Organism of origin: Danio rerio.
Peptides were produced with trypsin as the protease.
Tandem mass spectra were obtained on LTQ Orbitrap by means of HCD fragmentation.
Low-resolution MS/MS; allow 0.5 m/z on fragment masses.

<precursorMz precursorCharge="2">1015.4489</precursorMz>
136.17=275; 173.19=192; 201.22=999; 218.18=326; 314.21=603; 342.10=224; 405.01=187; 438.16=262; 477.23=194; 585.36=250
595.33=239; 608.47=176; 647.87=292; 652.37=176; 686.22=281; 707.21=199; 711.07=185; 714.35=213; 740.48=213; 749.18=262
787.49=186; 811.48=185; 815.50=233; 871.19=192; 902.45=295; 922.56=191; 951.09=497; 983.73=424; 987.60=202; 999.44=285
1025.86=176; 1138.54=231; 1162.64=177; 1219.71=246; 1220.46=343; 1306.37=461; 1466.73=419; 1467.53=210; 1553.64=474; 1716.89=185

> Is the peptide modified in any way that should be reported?
Yes, specifically carbamidomethylation on C6.

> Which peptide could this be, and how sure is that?
SLLYSC[Carbamidomethyl]SGMEDTTFGYAK
Reliability: 0.99
Runners-up: -

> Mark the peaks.
imm(Y) = 136.17, a2 = 173.19, b2 = 201.22, y2 = 218.18, b3 = 314.21, y4 = 438.16, b4 = 477.23, y5 = 585.36, y6 = 686.22, y7 = 787.49, b7 = 811.48, y8 = 902.45, b9 = 999.44, y10 = 1162.64, y11 = 1219.71, y12 = 1306.37, y13 = 1466.73, y13 isotope = 1467.53, y14 = 1553.64, y15 = 1716.89

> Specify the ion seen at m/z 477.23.
The peak at m/z 477.23 is the ion b4, which here means the first 4 residues (SLLY), charge 1+.

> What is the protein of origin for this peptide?
Sodium/potassium-transporting ATPase subunit beta (atp1b3a, Q8QHI1), residues 149 to 166.